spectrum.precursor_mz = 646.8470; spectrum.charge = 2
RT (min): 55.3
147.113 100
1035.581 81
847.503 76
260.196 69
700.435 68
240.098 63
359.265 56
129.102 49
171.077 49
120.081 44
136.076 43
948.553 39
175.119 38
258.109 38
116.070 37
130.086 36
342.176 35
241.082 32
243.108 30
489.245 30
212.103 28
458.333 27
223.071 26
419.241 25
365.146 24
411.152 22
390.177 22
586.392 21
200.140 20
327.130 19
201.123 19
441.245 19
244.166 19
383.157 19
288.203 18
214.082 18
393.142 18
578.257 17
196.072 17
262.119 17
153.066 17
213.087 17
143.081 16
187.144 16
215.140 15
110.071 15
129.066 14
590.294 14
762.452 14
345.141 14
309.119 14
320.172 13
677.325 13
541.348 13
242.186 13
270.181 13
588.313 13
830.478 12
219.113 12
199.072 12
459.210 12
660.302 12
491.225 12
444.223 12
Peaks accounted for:
116.07  a1
120.08  immonium F
129.10  y1-H2O
130.09  y1-NH3
147.11  y1
240.10  b2-H2O
241.08  b2-NH3
242.19  y2-H2O
243.11  internal-NQ
258.11  b2
260.20  y2
262.12  internal-FN
327.13  b3-H2O
342.18  internal-NQV
345.14  b3
359.27  y3
390.18  internal-FNQ
441.25  internal-NQVV
458.33  y4
489.25  internal-FNQV
491.23  internal-TFNQ
586.39  y5
700.44  y6
830.48  y7-NH3
847.50  y7
948.55  y8
1035.58  y9
Proposed sequence: [+42.0106]-TNSTFNQVVLK
Chance of being right: 99%
Modifications: acetylation on the N-terminus | Formula: C57H93N15O19 | Monoisotopic mass: 1291.6772 Da | Explained intensity: 60% | Backbone bonds with an ion: 9 of 10 | Source protein: Large ribosomal subunit protein eL18 (RPL18, Q07020) | Taxon: Homo sapiens | Precursor neutral mass: 1291.679 Da

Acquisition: The sample was obtained from Homo sapiens. The sample: clinical group: histologically normal; time: adult; material: testis; extract: SDS-PAGE gel protein fractionation; method: gel fractionation, LTQ Orbitrap Elite; fraction: 21. Proteolysis: trypsin. The data were collected using HCD fragmentation.